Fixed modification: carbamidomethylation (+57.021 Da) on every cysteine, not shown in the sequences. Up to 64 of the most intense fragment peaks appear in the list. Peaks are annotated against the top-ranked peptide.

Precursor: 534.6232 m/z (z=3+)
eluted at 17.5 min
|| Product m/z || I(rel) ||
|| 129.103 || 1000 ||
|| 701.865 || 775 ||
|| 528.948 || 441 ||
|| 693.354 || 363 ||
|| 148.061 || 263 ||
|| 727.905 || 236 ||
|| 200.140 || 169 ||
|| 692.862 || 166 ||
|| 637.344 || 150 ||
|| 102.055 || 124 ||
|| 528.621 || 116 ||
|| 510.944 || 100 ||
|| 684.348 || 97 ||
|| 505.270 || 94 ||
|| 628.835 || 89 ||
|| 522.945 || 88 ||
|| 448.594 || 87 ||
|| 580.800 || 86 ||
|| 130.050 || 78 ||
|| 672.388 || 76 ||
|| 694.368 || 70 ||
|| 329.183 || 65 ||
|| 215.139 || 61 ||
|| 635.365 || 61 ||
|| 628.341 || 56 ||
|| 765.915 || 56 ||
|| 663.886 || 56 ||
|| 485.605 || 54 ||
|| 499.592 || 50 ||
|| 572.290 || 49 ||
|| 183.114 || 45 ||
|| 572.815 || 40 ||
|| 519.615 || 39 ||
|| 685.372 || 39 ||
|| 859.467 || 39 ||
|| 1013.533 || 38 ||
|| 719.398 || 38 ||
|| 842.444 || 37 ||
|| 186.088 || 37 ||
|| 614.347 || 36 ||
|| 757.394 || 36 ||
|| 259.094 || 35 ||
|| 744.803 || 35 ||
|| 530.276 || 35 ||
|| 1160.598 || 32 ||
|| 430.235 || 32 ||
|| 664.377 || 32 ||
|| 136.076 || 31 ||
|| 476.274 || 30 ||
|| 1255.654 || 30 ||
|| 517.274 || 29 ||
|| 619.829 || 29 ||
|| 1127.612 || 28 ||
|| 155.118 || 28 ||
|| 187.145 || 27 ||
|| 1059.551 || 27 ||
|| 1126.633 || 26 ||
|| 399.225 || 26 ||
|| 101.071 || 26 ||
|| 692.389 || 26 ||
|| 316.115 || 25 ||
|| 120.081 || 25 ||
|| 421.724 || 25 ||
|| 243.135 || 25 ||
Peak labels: y1 (148.061); y7 (859.467); y7 2+ (430.235); y9 (1059.551); y9 2+ (530.276); y10 (1160.598); y10 2+ (580.800); y11 2+ (637.344); y12 2+ (701.865); y13 2+ (765.915); y13 3+ (510.944); b2 (200.140); b3 (329.183); b6 (614.347); b11 2+ (635.365); b13 2+ (727.905); y1-H2O (130.050); y2-NH3 (259.094); y3-NH3 (316.115); y7-NH3 (842.444); y7-NH3 2+ (421.724); y10-NH3 2+ (572.290); y11-H2O 2+ (628.341); y11-NH3 2+ (628.835); y12-H2O 2+ (692.862); y12-NH3 2+ (693.354); y13-NH3 2+ (757.394); b2-NH3 (183.114); b13-NH3 2+ (719.398); prec-H2O 3+ (528.621); prec-NH3 3+ (528.948); int GQ (186.088); int LT-CO (187.145); int LT (215.139); int EL (243.135); Imm-Q (101.071); Imm-E (102.055)
Assignment: AKELTAEKRLEGQE (confidence 99%)
Calculated monoisotopic mass: 1600.8420 Da
Intensity explained: 65%
Protein match: Chromogranin-A (CHGA, P10645)

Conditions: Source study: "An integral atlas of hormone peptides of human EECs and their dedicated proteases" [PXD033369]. The sample analysed here came from Homo sapiens. Sample details: genotype: wild type. There was no protease digestion in this experiment. Data acquired on Orbitrap Exploris 480.